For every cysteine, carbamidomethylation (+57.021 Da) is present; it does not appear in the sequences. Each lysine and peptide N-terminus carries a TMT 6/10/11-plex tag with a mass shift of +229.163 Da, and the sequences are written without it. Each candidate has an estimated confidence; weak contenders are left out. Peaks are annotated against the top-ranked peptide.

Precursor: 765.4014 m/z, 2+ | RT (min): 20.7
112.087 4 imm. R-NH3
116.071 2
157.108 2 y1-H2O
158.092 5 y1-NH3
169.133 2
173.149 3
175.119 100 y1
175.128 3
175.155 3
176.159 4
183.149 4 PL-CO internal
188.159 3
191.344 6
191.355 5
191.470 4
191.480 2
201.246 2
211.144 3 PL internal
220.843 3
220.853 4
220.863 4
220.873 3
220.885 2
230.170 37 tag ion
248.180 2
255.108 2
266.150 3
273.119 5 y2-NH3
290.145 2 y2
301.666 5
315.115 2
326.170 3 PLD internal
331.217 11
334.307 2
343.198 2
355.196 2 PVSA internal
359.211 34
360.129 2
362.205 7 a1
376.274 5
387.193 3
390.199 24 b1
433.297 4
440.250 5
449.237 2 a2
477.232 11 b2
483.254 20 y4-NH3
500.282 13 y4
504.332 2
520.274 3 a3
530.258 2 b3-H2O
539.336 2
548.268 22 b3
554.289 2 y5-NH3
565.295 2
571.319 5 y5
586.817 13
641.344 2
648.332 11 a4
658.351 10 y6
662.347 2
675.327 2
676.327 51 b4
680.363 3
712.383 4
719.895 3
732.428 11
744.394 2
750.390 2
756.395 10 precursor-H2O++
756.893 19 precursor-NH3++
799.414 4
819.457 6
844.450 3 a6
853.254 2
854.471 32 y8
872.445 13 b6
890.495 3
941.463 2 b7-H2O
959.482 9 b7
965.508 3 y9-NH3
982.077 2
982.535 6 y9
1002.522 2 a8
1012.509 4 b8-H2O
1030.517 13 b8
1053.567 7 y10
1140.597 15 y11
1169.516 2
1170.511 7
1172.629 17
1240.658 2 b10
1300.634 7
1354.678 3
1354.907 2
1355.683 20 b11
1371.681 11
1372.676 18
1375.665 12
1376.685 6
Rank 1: CSAQPVSAPLDR, very high
PTMs: only the fixed ones | Theoretical neutral mass: 1528.7871 Da | Mass error: +0.8 ppm | Matched intensity: 64% | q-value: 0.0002

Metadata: Sample: Oceanidesulfovibrio marinus. Sample details: run type: fraction series; strain: CS1; material: cells. Digestion protease: trypsin. Fragmentation: HCD; instrument: Q Exactive Plus.